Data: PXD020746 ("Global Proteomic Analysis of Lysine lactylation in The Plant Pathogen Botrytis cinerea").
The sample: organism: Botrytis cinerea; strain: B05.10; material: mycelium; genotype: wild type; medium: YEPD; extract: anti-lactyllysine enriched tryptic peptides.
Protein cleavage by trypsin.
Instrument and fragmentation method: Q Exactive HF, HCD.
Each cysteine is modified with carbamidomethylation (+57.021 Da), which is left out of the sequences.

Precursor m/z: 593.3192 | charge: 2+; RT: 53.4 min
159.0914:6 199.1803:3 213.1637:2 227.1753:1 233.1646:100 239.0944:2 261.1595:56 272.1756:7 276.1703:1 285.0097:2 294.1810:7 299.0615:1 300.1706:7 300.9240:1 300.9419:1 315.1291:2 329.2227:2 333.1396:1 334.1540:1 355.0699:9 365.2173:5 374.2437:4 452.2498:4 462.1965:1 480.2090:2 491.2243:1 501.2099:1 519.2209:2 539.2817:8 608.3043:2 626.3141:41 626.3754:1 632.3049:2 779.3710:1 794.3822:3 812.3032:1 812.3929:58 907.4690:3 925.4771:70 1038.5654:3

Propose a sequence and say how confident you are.
* FIIWSSSAFK [near certain, 99%]

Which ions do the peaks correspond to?
294.1810 [y2], 365.2173 [y3], 452.2498 [y4], 539.2817 [y5], 626.3141 [y6], 812.3929 [y7], 925.4771 [y8], 1038.5654 [y9], 261.1595 [b2], 374.2437 [b3], 276.1703 [y2-H2O], 608.3043 [y6-H2O], 794.3822 [y7-H2O], 907.4690 [y8-H2O], 233.1646 [a2], 199.1803 [internal II-CO], 227.1753 [internal II], 272.1756 [internal IW-CO], 300.1706 [internal IW], 333.1396 [internal SSSA], 159.0914 [imm W]

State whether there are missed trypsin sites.
None.

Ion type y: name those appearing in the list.
y2, y3, y4, y5, y6, y7, y8 and y9.